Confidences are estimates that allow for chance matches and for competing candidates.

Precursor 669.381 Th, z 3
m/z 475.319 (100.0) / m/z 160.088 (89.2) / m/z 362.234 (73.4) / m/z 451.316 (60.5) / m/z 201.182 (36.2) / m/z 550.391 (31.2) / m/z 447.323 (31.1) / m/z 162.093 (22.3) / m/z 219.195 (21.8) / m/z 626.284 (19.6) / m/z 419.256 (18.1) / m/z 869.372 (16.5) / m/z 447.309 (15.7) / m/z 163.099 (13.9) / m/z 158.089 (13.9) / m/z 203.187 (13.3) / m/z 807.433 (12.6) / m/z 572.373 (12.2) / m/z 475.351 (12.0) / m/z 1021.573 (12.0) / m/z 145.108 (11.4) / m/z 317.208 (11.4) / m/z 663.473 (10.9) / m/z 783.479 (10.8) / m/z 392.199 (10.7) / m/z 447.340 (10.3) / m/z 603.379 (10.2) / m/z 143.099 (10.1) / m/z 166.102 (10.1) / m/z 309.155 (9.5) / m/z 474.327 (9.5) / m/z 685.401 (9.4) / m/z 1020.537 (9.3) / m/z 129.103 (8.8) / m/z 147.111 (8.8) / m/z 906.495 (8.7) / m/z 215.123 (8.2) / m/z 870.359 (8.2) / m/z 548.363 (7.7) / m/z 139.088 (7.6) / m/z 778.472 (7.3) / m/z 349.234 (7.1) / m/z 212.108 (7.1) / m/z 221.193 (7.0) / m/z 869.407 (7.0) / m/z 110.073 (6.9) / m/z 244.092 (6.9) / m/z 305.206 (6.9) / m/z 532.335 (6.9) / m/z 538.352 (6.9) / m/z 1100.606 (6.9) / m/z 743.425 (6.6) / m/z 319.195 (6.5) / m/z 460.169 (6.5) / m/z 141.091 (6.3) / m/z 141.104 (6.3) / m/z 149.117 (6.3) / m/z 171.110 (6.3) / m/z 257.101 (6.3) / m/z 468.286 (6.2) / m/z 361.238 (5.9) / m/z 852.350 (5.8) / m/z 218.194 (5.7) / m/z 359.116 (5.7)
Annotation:
y(1)	451.316
y(2)	550.391
y(3)	663.473
y(6)	1021.573
b(1)	362.234
b(2)	475.319
b(3)	572.373
b(5)	783.479
b(8)	1100.606
a(2)	447.323
internal PPN	309.155
internal TDQD	460.169
internal PPNTTD	626.284
Assignment: (itraq8)-GLPPNTTDQDLVK(itraq8) - 0.99
Mods: an iTRAQ 8-plex tag on the N-terminus and an iTRAQ 8-plex tag on K13 | Molecular formula: C74[13C]14H148N22[15N]2O28 | Theoretical neutral mass: 2005.1305 Da | Source protein: RNA-binding motif, single-stranded-interacting protein 1 (Rbms1, Q91W59) | Taxon: Mus musculus | Observed mass: 2005.121 Da

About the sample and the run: Taxon: Mus musculus. Sample details: material: cultured fibroblast cells; time: 24 h treatment; medium: DMEM with 10% fetal bovine serum; mixed in run: normal NIH-3T3 and Ras-transformed NIH-3T3 cells treated with vehicle (DMSO), geldanamycin, PU-H71 or pochoxime A. The protease here was trypsin. Spectrometer: TripleTOF 5600.